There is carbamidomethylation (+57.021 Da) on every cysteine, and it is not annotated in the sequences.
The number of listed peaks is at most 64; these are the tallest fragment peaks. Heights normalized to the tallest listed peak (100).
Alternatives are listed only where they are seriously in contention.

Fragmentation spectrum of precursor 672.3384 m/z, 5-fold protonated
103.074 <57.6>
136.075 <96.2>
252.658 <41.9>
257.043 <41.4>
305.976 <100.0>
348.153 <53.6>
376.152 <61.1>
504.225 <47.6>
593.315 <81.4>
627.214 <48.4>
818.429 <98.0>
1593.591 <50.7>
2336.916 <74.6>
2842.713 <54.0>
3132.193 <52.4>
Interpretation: M[Oxidation]DLEKPNYIVPDYMPVVYDKLPQPPSHR
Reliability: 60%
Other possibilities: something else (40%)
Precursor neutral mass: 3356.656 Da
Ions assigned: 136.08 [immonium Y], 348.15 [a3], 376.15 [b3], 504.23 [b8^2], 593.32 [y5], 818.43 [y7]

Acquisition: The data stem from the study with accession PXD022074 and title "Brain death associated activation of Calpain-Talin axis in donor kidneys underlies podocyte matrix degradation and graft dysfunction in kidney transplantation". The sample comes from Homo sapiens. Sample details: run type: fraction series; material: kidney cortex biopsy, pooled; fraction: gel slice 03. Protease for the digest: trypsin. Acquired on Q Exactive HF.